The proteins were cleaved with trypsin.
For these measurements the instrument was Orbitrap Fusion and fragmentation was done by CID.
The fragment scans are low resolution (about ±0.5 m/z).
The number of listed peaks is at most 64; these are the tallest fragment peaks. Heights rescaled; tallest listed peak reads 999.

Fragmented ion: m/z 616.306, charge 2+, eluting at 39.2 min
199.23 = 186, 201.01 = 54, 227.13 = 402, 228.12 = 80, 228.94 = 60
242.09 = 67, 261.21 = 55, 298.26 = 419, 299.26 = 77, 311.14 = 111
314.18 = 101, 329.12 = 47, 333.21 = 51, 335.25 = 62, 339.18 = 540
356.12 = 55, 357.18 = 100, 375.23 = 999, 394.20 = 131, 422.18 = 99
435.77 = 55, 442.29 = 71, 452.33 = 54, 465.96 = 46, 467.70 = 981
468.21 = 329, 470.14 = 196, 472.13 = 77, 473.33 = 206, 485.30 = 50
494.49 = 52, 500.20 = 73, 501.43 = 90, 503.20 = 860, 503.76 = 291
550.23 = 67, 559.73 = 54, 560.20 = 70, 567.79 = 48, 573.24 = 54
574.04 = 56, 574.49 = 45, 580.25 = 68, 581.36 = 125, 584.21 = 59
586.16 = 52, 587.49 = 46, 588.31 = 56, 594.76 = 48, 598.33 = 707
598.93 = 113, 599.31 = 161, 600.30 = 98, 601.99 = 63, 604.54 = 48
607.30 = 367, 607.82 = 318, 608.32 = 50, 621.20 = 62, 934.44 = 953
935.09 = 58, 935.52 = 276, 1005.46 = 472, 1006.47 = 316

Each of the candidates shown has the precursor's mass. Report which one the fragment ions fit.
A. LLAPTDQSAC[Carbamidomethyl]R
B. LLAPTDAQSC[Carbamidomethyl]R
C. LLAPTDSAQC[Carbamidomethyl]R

Best fit: B

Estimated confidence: 99%
Peak identities:
* 467.70 = y8++
* 934.44 = y8+
* 503.20 = y9++
* 1005.46 = y9+
* 298.26 = b3+
* 227.13 = b2+
* 607.30 = prec-H2O++
* 1006.47 = y9+ isotope
* 199.23 = a2+
* 311.14 = y5++
* 422.18 = y3+
* 550.23 = y4+
* 621.20 = y5+
* 335.25 = y2+